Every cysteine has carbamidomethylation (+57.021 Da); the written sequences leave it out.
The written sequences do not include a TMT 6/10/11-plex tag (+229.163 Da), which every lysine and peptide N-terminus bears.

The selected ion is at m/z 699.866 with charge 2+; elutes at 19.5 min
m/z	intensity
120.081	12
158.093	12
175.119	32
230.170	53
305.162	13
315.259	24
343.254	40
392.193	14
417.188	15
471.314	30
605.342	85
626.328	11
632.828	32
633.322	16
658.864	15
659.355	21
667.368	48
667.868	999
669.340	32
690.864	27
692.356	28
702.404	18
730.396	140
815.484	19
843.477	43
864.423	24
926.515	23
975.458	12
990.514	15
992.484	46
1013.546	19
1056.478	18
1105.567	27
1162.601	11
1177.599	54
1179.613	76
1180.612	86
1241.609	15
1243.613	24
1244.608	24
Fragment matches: y1 175.119, y5 669.340, y9 1056.478, b1 343.254, b2 471.314, b5 730.396, b6 843.477, b7 990.514, y1-NH3 158.093, y2-NH3 305.162, y3-NH3 392.193, y5-CH4SO 605.342, y8-CH4SO 864.423, y9-CH4SO 992.484, b7-CH4SO 926.515, b8-CH4SO 1013.546, a1 315.259, a5 702.404, a6 815.484, p-CH4SO(2+) 667.868, p-H2O(2+) 690.864, imm F 120.081, tag ion 230.170
Call: LQSGDLM[+15.9949]SFR, probability 99%
Formula: C57[13C]4H100N15[15N]O19S; Matched intensity: 77%; Bonds covered: 6 of 9; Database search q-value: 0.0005; Organism: Chlamydomonas reinhardtii; Order taken from the database: S3-D5, S8-F9

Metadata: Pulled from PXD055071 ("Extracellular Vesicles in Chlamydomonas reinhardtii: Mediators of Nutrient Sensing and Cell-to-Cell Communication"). The sample was sourced from Chlamydomonas reinhardtii. Experimental condition: material: extracellular vesicles from culture medium. Cleaved with trypsin. The fragmentation method was HCD, and the measurements were made on Orbitrap Fusion.